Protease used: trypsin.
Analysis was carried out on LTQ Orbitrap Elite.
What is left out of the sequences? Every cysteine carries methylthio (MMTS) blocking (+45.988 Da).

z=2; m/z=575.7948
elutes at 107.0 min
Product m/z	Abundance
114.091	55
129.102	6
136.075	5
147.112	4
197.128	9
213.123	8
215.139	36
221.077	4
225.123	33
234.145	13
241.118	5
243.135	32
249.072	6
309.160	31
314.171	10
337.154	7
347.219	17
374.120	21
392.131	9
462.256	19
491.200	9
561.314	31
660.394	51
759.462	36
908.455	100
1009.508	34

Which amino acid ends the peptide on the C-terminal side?
K, lysine.

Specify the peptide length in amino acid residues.
Number of residues: 10.

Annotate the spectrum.
y(1) = 147.112, y(2) = 234.145, y(4) = 462.256, y(6) = 660.394, y(7) = 759.462, y(8) = 908.455, y(9) = 1009.508, b(2) = 243.135, b(3) = 392.131, b(4) = 491.200, y(1)-H2O = 129.102, b(2)-H2O = 225.123, b(3)-H2O = 374.120, a(1) = 114.091, a(2) = 215.139, int. CV-CO = 221.077, int. CV = 249.072, int. VVD = 314.171

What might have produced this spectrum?
(+42.01)-VTCVVVDISK (high)

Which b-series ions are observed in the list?
b2, b3 and b4.